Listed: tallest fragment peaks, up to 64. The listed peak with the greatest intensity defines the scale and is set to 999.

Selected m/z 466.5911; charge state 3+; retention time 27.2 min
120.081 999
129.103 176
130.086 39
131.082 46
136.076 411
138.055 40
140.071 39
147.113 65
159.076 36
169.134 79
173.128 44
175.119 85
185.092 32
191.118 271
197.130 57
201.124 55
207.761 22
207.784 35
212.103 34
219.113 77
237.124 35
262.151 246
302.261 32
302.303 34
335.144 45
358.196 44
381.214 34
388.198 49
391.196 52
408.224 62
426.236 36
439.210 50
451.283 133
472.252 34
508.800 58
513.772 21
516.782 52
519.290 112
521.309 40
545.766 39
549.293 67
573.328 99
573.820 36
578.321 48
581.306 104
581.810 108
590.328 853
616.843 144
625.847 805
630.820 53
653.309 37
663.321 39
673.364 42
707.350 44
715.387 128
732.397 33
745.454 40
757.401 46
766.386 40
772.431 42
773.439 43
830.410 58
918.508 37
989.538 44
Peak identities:
| m/z | ion |
|---|---|
| 175.119 | y1 +R |
| 262.151 | y2 +S |
| 391.196 | y3 +E |
| 519.290 | y4 +K |
| 745.454 | y6 +LI |
| 451.283 | y7++ +R |
| 508.800 | y8++ +D |
| 590.328 | y9++ +Y |
| 625.847 | y10++ +A |
| 219.113 | b2 +FA |
| 653.309 | b5 +YDR |
| 766.386 | b6 +L |
| 581.810 | y9-NH3++ |
| 616.843 | y10-H2O++ |
| 191.118 | a2 |
| 120.081 | F immonium |
| 136.076 | Y immonium |
Possible sequences:
1. FAYDRLIKESR	0.99
Chemical formula: C63H100N18O18
Monoisotopic mass: 1396.7463 Da
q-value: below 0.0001
From protein: Collagen alpha-2(VI) chain (COL6A2, P12110)
Residues: 709-719
Organism: Homo sapiens
Neutral mass: 1396.751 Da
Residues whose order the peaks leave open: none

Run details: Source organism: Homo sapiens. Conditions of this sample: material: sural nerve. Digestion: trypsin. The instrument in this experiment was Q Exactive HF; ions were fragmented by HCD.